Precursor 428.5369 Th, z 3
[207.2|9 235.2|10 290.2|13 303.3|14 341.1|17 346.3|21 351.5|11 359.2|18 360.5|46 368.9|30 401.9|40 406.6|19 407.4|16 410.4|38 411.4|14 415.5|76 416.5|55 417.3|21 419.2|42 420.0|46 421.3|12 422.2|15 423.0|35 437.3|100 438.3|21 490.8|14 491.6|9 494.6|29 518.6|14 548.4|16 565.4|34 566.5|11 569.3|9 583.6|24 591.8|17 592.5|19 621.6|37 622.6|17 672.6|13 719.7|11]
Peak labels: y2+ +DR (290.2); y3+ +F (437.3); y4+ +Q (565.4); y7++ +HFW (518.6); y8++ +F (591.8); b5++ (360.5); y3+ iso1 (438.3); y4+ iso1 (566.5)
Top candidate: TFHFWQFDR
Match confidence: 0.98
Alternative assignments: n/a
Mods: none
Molecular formula: C63H78N16O14
Monoisotopic mass: 1282.5883 Da
Precursor mass error: +0.4 ppm
Explained intensity: 25%
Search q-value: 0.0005
Order not shown by the fragments: H3-W5, D8-R9

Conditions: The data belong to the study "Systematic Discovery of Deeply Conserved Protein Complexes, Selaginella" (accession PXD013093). The sample originates from Selaginella moellendorffii. Sample details: run type: fraction series; material: green tissue; extract: native protein extract, size exclusion chromatography; fraction: SEC fraction 23. Digest: trypsin. What were the spectra measured on? Orbitrap Fusion Lumos. Fragment m/z values are accurate only to about 0.5.